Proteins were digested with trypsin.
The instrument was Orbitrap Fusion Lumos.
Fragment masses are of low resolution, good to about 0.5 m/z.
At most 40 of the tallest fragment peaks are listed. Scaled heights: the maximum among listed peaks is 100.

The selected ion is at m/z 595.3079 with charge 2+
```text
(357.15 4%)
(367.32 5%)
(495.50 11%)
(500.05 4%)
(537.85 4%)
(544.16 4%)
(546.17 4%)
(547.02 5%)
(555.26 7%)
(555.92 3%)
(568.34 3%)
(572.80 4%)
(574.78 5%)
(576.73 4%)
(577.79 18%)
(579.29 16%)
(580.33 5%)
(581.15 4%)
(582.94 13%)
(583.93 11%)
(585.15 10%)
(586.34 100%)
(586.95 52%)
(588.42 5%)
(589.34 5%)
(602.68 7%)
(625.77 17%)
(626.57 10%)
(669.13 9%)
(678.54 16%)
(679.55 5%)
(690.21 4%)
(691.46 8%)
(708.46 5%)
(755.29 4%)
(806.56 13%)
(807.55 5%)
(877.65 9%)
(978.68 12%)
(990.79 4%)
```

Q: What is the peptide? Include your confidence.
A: QALAQVDSETK
Confidence in the match: 99%
Also possible: none found

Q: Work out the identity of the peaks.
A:
  367.32 b4-NH3
  495.50 b5-NH3
  579.29 y5
  580.33 y5 iso1
  586.34 p-H2O 2+
  678.54 y6
  679.55 y6 iso1
  708.46 b7-H2O
  806.56 y7
  807.55 y7 iso1
  877.65 y8
  990.79 y9

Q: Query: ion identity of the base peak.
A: The peak at m/z 586.34 belongs to p-H2O 2+, i.e. the whole peptide after loss of water.